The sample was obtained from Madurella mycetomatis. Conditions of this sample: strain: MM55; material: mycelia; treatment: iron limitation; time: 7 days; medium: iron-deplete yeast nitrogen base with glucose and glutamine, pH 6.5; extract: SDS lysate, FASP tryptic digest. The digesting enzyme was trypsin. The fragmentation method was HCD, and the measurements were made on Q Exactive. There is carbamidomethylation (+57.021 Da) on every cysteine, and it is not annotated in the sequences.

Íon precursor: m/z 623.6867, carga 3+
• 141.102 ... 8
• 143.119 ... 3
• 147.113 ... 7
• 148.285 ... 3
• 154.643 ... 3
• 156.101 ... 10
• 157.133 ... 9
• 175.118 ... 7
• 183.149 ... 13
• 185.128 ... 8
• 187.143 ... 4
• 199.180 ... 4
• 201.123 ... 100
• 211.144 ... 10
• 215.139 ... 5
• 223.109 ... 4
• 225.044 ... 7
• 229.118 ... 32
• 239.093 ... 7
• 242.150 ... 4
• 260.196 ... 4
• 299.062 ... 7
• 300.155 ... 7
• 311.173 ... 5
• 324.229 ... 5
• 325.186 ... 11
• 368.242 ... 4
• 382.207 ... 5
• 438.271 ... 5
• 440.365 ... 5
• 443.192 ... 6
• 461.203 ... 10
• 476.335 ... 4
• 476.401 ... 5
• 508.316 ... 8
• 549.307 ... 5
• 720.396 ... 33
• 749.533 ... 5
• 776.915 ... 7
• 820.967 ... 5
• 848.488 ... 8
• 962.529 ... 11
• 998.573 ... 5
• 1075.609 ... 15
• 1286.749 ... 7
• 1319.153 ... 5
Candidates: {"DIALGNPLLNKPDFTIK": 0.99}
PTMs: none | Mass error: -1.3 ppm | Share of listed intensity explained: 72% | Bond coverage: 9 of 16 | Species: Madurella mycetomatis | Observed mass: 1868.038 Da | Residues the ladder does not order: D1-I2, L4-L8, P12-D13, F14-T15
Labelled peaks:
147.113,y1
260.196,y2
508.316,y4
720.396,y6
848.488,y7
962.529,y8
1075.609,y9
820.967,y15^2
229.118,b2
300.155,b3
201.123,a2
157.133,int(IA-CO)
183.149,int(PL-CO)
185.128,int(IA)
187.143,int(TI-CO)
211.144,int(PL)
215.139,int(TI)
242.150,int(ALG)
324.229,int(PLL)
325.186,int(NPL)
382.207,int(LGNP)
438.271,int(NPLL)
461.203,int(PDFT)